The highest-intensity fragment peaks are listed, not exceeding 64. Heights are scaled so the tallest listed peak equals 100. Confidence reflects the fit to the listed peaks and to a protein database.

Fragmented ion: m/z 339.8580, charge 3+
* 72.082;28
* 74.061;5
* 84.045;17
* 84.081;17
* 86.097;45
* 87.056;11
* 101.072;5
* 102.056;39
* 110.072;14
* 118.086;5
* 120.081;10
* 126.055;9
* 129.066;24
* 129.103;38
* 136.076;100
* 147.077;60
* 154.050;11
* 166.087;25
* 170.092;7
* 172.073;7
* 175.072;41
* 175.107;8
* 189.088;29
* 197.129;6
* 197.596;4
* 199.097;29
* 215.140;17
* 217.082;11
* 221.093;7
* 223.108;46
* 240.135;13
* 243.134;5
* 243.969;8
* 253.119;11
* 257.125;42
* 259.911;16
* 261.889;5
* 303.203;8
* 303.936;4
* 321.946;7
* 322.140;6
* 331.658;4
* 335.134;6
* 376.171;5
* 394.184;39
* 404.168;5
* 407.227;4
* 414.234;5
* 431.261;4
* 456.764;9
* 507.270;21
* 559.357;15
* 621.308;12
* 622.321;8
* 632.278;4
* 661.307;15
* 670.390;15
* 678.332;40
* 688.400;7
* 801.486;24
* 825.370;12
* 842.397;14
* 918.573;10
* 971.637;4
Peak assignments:
mz,ion
72.082,Imm-V
84.045,Imm-E-H2O
84.081,Imm-K-NH3
86.097,Imm-L/I
101.072,Imm-Q
102.056,Imm-E
118.086,y1
175.107,y2
189.088,a2
217.082,b2
303.203,y3
414.234,y4-NH3
431.261,y4
456.764,y8-H2O++
559.357,y5
670.390,y6-H2O
688.400,y6
801.486,y7
First choice: SELEKQKGV [secure]
Mods: none
Chemical formula: C43H76N12O16
Calculated monoisotopic mass: 1016.5502 Da
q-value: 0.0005
Source protein: IQ motif and SEC7 domain-containing protein 1 (IQSEC1, Q6DN90)
Position in protein: 874-882
Protein's organism: Homo sapiens
Measured neutral mass: 1016.552 Da

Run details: Sample from Homo sapiens. Sample details: extract: MHC class I immunoprecipitated peptides. Undigested sample; no protease applied. What were the spectra measured on? orbitrap.